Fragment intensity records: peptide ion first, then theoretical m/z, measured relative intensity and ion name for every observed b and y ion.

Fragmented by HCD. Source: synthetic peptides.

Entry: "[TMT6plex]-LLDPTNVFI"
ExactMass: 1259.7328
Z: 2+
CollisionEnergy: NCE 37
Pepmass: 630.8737
mz: [132.102,279.170,343.254,456.338,492.282,571.365,668.418,769.466,883.509,982.577]
intensity: [300,2400,900,1200,200,10000,400,1200,5698,1000]
annotation: ["y1+","y2+","b1+","b2+","y4+","b3+","b4+","b5+","b6+","b7+"]

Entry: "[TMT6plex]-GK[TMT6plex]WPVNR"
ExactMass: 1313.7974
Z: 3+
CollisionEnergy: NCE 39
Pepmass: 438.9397
mz: [175.119,243.145,287.192,289.162,322.728,388.230,415.768,464.294,485.283,513.829,570.850,671.362]
intensity: [9102,200,600,400,2800,500,10000,700,3101,2100,3101,900]
annotation: ["y1+","y4++","b1+","y2+","b2++","y3+","b3++","b4++","y4+","b5++","b6++","y5+"]

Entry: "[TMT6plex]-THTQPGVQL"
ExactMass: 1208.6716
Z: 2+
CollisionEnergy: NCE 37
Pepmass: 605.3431
mz: [132.102,260.160,331.218,349.195,359.229,397.722,426.232,468.277,475.766,513.303,539.796,569.324,697.383,794.436,851.457,950.526]
intensity: [600,2000,1300,6802,200,900,7500,3301,1300,2800,200,4299,10000,200,1899,1400]
annotation: ["y1+","y2+","b1+","b4++","y3+","b5++","b6++","b2+","b7++","y5+","b8++","b3+","b4+","b5+","b6+","b7+"]

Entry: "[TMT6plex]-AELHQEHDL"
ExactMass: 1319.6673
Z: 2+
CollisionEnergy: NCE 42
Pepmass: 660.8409
mz: [247.129,301.207,340.700,384.188,404.729,430.250,469.251,513.230,537.780,543.334,595.294,680.393,778.348,808.451,937.494]
intensity: [300,1500,2200,3301,3201,10000,1700,300,500,9902,900,6499,400,2700,1700]
annotation: ["y2+","b1+","b4++","y3+","b5++","b2+","b6++","y4+","b7++","b3+","b8++","b4+","y6+","b5+","b6+"]

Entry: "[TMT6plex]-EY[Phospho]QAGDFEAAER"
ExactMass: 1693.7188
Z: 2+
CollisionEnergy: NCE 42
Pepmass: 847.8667
mz: [175.119,304.162,359.213,375.199,419.190,446.236,575.278,602.242,722.347,730.301,801.338,837.374,858.360,894.395,965.432,973.387,1093.491,1120.455,1249.498,1336.521]
intensity: [10000,1200,5400,1400,200,4800,600,1899,4900,2300,1000,300,600,900,600,3501,400,400,300,100]
annotation: ["y1+","y2+","b1+","y3+","y7++","y4+","y5+","b2+","y6+","b3+","b4+","y7+","b5+","y8+","y9+","b6+","y10+","b7+","b8+","y11+"]

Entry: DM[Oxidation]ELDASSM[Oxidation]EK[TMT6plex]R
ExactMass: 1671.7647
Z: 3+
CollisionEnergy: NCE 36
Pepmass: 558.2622
mz: [175.119,263.070,266.692,331.213,392.112,448.247,491.763,527.282,532.377,584.795,641.337,705.858]
intensity: [3999,7998,3333,667,4333,833,2333,7998,500,10000,7998,7998]
annotation: ["y1+","b2+","y2++","y3++","b3+","y5++","y6++","y7++","y2+","y8++","y9++","y10++"]

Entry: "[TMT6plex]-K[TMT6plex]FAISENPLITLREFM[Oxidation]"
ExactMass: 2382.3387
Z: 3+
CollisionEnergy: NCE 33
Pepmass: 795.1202
mz: [166.053,294.218,313.122,367.752,403.270,459.812,503.328,567.850,587.428,598.265,624.871,673.398,711.349,729.940,734.497,786.482,805.534,812.397,837.006,918.618,925.481,1005.650,1036.119,1038.565,1134.692,1135.618,1248.735,1378.703,1465.736]
intensity: [400,400,300,400,2500,2400,1899,3799,300,300,10000,1500,500,3000,100,1200,400,2300,400,500,2000,300,100,700,400,1899,900,100,300]
annotation: ["y1+","b1++","y2+","b2++","b3++","b4++","b5++","b6++","b1+","y4+","b7++","b8++","y5+","b9++","b2+","b10++","b3+","y6+","b11++","b4+","y7+","b5+","b14++","y8+","b6+","y9+","b7+","y11+","y12+"]

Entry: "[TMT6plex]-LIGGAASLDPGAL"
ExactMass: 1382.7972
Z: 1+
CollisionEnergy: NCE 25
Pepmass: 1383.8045
mz: [343.254,357.213,456.338,513.360,570.381,641.418,712.456,799.488,912.572,928.473,1027.599,1041.557,1181.673,1252.710]
intensity: [200,300,600,200,100,600,900,900,1300,200,10000,200,200,1000]
annotation: ["b1+","y4+","b2+","b3+","b4+","b5+","b6+","b7+","b8+","y11+","b9+","y12+","b11+","b12+"]

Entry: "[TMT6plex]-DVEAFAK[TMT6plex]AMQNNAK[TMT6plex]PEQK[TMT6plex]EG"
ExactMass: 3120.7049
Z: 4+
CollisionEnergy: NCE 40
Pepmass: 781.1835
mz: [345.197,444.266,562.340,573.308,610.358,637.379,644.345,645.877,672.898,690.398,711.397,729.919,736.080,775.426,786.941,791.414,811.445,819.441,832.448,850.475,850.970,862.451,889.469,916.494,924.988,926.512,952.009,1273.752]
intensity: [6519,2023,1573,4045,3035,899,3147,3035,674,1573,1349,562,1349,787,337,2472,674,674,787,337,450,1686,1349,10000,1349,337,450,562]
annotation: ["b1+","b2+","y3+","b3+","b7++","y7++","b4+","b8++","y8++","y4+","b9++","y9++","b14+++","b10++","y10++","b5+","b16+++","y5+","b11++","y17+++","y11++","b6+","b12++","y6+","b13++","y19+++","y13++","y7+"]

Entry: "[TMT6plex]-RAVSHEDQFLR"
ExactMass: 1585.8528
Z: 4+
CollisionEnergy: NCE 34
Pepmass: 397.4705
mz: [175.119,193.639,218.139,229.158,260.827,278.692,288.203,303.842,322.208,342.184,384.870,386.271,390.738,435.271,455.259,512.772,556.377,563.330,576.802,643.409,678.357,807.400]
intensity: [3799,400,200,300,1600,300,3999,1600,2200,7202,800,100,10000,4600,1600,5200,200,2800,1100,700,1801,400]
annotation: ["y1+","b1++","y3++","b2++","b5+++","b3++","y2+","b6+++","b4++","b7+++","b8+++","b1+","b5++","y3+","b6++","b7++","b3+","y4+","b8++","b4+","y5+","y6+"]

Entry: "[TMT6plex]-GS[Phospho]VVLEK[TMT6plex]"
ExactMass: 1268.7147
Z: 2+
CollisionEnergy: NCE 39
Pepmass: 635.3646
mz: [287.192,376.276,454.190,505.318,618.402,652.327,717.471,765.411,816.539,894.453]
intensity: [3701,10000,900,4500,5298,1500,3101,700,1801,600]
annotation: ["b1+","y1+","b2+","y2+","y3+","b4+","y4+","b5+","y5+","b6+"]

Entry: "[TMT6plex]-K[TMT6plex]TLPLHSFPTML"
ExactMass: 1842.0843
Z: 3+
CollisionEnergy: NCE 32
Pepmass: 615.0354
mz: [132.102,263.142,294.218,344.742,364.190,401.284,449.810,461.243,506.352,574.881,608.311,618.397,688.476,691.932,740.458,790.982,801.560,856.502,1011.697]
intensity: [600,2800,400,300,400,2400,500,4399,6899,7700,500,10000,200,3799,200,800,800,100,1100]
annotation: ["y1+","y2+","b1++","b2++","y3+","b3++","b4++","y4+","b5++","b6++","y5+","b7++","b2+","b8++","b9++","b10++","b3+","b11++","b5+"]